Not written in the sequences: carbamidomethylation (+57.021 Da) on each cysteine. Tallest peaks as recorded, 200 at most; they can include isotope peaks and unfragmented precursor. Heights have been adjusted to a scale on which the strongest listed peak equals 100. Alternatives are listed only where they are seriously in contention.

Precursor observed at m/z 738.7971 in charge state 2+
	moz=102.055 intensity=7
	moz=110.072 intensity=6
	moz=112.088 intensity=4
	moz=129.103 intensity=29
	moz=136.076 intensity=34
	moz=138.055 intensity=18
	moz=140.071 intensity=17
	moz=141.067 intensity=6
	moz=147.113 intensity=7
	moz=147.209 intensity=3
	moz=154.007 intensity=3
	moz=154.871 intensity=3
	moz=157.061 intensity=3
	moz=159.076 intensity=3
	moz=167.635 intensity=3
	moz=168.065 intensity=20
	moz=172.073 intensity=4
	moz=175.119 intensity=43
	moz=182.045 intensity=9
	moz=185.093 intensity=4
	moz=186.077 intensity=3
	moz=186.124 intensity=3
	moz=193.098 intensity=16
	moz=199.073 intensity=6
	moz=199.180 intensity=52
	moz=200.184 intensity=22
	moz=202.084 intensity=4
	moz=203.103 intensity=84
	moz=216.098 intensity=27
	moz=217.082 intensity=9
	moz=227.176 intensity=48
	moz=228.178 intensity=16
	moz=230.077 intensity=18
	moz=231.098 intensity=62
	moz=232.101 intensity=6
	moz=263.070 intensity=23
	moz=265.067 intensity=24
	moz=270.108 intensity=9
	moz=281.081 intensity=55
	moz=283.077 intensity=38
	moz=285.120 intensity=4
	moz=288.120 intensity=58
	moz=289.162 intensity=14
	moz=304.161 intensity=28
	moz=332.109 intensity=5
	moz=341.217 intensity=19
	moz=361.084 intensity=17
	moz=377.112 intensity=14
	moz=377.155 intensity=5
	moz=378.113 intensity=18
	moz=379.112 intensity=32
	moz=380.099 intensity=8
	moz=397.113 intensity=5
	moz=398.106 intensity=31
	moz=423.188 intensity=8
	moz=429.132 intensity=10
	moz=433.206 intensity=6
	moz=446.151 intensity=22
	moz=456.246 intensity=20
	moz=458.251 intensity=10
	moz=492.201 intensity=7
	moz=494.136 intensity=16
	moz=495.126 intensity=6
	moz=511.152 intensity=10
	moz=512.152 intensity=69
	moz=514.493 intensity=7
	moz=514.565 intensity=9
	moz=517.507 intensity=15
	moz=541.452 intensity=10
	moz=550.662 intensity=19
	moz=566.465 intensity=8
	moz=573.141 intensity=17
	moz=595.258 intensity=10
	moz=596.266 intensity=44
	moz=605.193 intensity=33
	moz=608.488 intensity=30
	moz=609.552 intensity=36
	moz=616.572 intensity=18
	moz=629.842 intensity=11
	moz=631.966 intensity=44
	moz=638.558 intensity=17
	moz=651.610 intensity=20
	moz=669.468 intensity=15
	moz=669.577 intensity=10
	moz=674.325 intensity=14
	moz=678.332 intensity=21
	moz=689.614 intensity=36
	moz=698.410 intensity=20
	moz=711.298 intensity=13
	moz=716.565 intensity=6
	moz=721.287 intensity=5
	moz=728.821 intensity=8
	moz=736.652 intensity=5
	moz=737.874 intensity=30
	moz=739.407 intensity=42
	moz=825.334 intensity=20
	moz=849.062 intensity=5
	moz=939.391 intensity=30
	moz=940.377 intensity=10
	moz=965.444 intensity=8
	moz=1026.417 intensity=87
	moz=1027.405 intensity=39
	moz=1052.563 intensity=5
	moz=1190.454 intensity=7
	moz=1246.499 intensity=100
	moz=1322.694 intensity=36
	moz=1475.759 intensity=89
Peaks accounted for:
y1 +R 175.119
y2 +E 304.161
y3 +E 433.206
y4 +Y 596.266
y5 +D 711.298
y6 +N 825.334
y7 +N 939.391
y8 +S 1026.417
y10 +GY 1246.499
b2 +TE 231.098
b3 +G 288.120
b3-H2O 270.108
a2 203.103
imm E 102.055
imm R-NH3 112.088
imm Y 136.076
b2 isotope 232.101
Proposed peptide: TEGYSNNDYEER
Confidence: 99%
Alternative assignments: none
Error: -0.3 ppm; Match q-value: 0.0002

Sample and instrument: The origin of the sample is Trypanosoma brucei. Recorded for this sample: material: cells; time: bloodstream form. For digestion, trypsin was used. These spectra were measured on Q Exactive. Fragments with a clear isotope pattern were recalculated as singly charged ions.